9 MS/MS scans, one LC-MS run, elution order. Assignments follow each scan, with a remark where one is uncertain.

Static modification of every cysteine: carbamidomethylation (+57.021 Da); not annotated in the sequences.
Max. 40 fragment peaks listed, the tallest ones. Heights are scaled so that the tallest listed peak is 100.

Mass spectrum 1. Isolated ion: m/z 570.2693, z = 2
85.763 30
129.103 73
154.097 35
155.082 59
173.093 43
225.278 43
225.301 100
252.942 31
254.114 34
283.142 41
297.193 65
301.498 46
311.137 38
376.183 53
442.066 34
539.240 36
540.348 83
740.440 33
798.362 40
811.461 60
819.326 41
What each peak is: {"376.183": "y3 +NDK", "539.240": "y4 +Y", "798.362": "y7 +STA", "129.103": "y1-H2O", "254.114": "b3-NH3"}
Sequence: QAAASTAYNDK
Posterior probability: 0.80
Close rivals: none

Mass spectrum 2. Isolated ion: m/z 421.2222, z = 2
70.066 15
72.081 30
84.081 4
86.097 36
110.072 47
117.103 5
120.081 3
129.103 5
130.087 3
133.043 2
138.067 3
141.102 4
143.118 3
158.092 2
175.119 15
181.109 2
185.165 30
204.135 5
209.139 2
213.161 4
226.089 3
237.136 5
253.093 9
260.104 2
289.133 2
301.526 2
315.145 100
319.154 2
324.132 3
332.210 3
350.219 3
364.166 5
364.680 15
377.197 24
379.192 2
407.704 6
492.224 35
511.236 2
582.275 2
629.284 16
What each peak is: none
Sequence: unidentified

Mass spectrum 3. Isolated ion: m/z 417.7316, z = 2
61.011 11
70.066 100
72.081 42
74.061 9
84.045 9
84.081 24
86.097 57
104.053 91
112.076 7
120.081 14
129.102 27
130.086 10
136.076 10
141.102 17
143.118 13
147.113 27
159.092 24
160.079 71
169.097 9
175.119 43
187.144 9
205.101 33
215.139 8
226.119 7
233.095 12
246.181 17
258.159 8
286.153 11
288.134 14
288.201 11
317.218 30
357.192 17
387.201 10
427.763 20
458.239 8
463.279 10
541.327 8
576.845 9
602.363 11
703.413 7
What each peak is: {"147.113": "y1 +K", "246.181": "y2 +V", "317.218": "y3 +A", "602.363": "y5 +WV", "703.413": "y6 +T", "233.095": "b2 +MT", "129.102": "y1-H2O", "130.086": "y1-NH3", "205.101": "a2", "357.192": "int WVA", "387.201": "int TWV", "458.239": "int TWVA", "72.081": "immonium V", "74.061": "immonium T", "84.081": "immonium K-NH3", "104.053": "immonium M", "159.092": "immonium W"}
Sequence: MTWVAVK
Posterior probability: 0.85
Close rivals: none
Modified residues: none
Formula: C39H63N9O9S
Calculated monoisotopic mass: 833.4469 Da
Error: +2.0 ppm
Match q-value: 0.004
Organism: Streptomyces peucetius

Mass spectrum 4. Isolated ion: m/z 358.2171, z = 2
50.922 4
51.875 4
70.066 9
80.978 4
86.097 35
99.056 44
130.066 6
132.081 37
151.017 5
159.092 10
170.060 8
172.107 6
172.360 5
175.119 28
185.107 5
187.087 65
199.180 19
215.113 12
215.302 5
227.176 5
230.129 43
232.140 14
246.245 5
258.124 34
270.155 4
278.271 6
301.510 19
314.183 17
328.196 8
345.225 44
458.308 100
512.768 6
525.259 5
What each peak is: none
Sequence: no peptide assigned

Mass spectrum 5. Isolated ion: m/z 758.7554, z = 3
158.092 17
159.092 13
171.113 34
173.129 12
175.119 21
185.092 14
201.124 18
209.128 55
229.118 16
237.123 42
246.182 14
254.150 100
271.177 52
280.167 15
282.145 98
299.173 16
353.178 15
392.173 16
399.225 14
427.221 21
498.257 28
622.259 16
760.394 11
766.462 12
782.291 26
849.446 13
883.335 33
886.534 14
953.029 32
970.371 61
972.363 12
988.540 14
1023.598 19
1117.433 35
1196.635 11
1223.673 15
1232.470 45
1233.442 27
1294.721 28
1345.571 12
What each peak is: none
Sequence: none found
Part of the spectrum fits: GILDFSTCTECGR (2+, m/z 758.33): b2 171.113, y1 175.119, y3 392.173, b4 399.225, y5 622.259, y6 782.291, y7 883.335, y8 970.371, y9 1117.433, y10 1232.470

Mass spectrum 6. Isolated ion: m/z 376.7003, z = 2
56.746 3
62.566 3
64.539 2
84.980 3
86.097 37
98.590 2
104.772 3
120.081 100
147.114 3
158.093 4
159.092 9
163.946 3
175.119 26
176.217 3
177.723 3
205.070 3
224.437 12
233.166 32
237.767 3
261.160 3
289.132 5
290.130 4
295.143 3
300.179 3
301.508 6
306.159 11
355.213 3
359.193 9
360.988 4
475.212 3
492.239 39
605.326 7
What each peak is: none
Sequence: not identified

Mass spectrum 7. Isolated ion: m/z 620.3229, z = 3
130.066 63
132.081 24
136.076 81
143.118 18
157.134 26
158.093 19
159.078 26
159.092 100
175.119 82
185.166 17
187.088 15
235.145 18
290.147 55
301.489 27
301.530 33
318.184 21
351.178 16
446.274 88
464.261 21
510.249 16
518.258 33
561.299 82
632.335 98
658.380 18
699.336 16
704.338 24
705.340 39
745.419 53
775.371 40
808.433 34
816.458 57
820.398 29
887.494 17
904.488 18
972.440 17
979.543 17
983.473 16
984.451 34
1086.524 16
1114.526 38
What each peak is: none
Sequence: no confident match
Part of the spectrum fits: NVHIGPSDYVAWLDDR (3+, m/z 619.64): y1 175.119, y2 290.147, b3 351.178, b4 464.261, y4 518.258, y5 704.338, y6 775.371, b8 820.398

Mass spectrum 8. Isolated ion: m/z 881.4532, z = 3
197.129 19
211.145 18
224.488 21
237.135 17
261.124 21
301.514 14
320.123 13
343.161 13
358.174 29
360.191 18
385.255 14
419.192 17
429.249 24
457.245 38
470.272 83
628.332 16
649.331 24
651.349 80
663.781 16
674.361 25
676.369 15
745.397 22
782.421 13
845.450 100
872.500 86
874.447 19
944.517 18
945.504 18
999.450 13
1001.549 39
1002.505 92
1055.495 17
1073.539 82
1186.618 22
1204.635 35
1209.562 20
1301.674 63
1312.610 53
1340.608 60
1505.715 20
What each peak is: {"385.255": "y3 +PLR", "676.369": "y5 +YQ", "872.500": "y7 +PV", "1001.549": "y8 +E", "628.332": "b7"}
Sequence: TAGAEVVVGTCPDLGTIEPVYQPLR
Posterior probability: 0.60
Close rivals: none

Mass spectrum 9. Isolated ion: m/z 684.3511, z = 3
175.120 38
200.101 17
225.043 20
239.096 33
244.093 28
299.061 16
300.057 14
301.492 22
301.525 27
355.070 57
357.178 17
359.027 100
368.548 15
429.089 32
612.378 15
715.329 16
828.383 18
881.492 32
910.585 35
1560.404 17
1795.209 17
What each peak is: none
Sequence: none found

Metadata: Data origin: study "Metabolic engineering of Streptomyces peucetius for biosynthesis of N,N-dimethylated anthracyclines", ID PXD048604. The analysed material came from Streptomyces peucetius subsp. caesius. Protease used: trypsin. Fragmentation: HCD; instrument: Q Exactive HF.